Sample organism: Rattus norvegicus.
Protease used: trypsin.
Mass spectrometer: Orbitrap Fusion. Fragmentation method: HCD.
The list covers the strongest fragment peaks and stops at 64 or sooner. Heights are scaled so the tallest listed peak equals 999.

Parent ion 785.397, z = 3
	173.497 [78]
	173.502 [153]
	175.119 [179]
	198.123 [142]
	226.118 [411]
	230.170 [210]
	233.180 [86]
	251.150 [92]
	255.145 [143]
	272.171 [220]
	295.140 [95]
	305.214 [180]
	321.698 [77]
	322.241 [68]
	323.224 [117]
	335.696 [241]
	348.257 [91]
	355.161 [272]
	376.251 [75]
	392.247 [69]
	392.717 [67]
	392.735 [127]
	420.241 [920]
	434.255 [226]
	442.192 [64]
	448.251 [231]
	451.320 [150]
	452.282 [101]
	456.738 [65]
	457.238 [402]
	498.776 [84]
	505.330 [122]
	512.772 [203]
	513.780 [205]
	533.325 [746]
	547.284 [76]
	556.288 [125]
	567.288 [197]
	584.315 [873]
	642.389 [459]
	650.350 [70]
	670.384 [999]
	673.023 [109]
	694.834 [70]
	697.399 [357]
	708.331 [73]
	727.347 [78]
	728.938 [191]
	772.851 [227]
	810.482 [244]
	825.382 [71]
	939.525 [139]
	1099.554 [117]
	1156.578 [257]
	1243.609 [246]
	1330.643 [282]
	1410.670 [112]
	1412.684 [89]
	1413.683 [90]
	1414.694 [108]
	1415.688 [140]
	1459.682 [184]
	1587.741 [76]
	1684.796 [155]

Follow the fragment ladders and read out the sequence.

The 3+ precursor ion, m/z 785.397, has neutral mass 2353.169 Da.

For the y series, read from the C-terminus and start from water plus a proton (19.018):
y1 175.119: +156.101 = R
y2 272.171: +97.052 = P
y 584.315: +312.144 = a gap of unknown composition
y 697.399: +113.084 = L/I
y 810.482: +113.083 = L/I
y 939.525: +129.043 = E
y 1099.554: +160.029 = C(+57.02)
y 1156.578: +57.024 = G
y 1243.609: +87.031 = S
y 1330.643: +87.034 = S
y 1459.682: +129.039 = E
y 1587.741: +128.059 = Q
y 1684.796: +97.055 = P
Last y ion to whole peptide (MH+): 669.38 = a gap of unknown composition

b ladder from the N-terminus, baseline proton = 1.007:
b1 420.241: +419.234 = D with the terminal +304.21
b2 533.325: +113.084 = L/I
b3 670.384: +137.059 = H

What the steps support is [TMTpro]-DLHPQESSGC[Carbamidomethyl]ELL<312.144>PR; they leave the rest open. Mass does not tell L from I, so L stands for either.

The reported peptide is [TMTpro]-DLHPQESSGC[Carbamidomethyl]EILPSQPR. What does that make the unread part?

312.144 Da is PSQ, whose residues add up to 312.143.
Peptide mass: 2353.166 Da (calculated).

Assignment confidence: very strong, 99%
Fragment ions: 175.12 [y1], 198.12 [PQ-CO internal], 226.12 [PQ internal], 251.15 [LH internal], 255.15 [y2-NH3], 272.17 [y2], 305.21 [whole tag], 335.70 [b3 2+], 355.16 [PQE internal], 392.25 [a1], 420.24 [b1], 442.19 [PQES internal], 448.25 [b5 2+], 505.33 [a2], 512.77 [b6 2+], 533.33 [b2], 547.28 [b7-H2O 2+], 556.29 [b7 2+], 567.29 [y5-NH3], 584.32 [y5], 642.39 [a3], 670.38 [b3], 697.40 [y6], 708.33 [b10 2+], 772.85 [b11 2+], 810.48 [y7], 939.53 [y8], 1099.55 [y9], 1156.58 [y10], 1243.61 [y11], 1330.64 [y12], 1459.68 [y13], 1587.74 [y14], 1684.80 [y15]